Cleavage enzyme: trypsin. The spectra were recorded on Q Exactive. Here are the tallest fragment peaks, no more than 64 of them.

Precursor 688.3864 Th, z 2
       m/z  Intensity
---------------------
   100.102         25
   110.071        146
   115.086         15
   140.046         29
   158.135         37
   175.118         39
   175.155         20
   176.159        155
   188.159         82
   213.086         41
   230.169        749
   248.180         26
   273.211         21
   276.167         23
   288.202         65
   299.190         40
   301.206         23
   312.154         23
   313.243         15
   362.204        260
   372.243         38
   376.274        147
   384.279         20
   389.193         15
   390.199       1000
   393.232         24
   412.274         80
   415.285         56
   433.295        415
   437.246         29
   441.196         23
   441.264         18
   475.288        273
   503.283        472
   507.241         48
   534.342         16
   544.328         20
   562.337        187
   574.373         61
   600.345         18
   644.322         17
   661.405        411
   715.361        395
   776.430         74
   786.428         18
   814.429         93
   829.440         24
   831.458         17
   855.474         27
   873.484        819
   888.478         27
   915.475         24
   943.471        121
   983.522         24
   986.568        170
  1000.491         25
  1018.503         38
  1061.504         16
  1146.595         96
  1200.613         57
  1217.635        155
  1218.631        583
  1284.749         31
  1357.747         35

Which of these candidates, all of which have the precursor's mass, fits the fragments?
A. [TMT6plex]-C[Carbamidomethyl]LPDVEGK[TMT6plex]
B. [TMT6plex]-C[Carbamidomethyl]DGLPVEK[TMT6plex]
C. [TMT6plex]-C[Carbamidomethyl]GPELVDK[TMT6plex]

A fits best. Totals of matched b and y ions: 14 for A, 4 for B and 4 for C.

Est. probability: 99%
Ions assigned:
ion	m/z
int(PD)	213.086
intact tag	230.169
int(PDV)	312.154
a_1	362.204
y_1	376.274
b_1	390.199
y_2-18	415.285
y_2	433.295
y_6^2	437.246
int(PDVE)	441.196
a_2	475.288
b_2	503.283
y_3-18	544.328
y_3	562.337
y_4	661.405
b_4	715.361
y_5	776.430
b_5	814.429
y_6-18	855.474
y_6	873.484
a_6	915.475
b_6	943.471
y_7	986.568
b_7	1000.491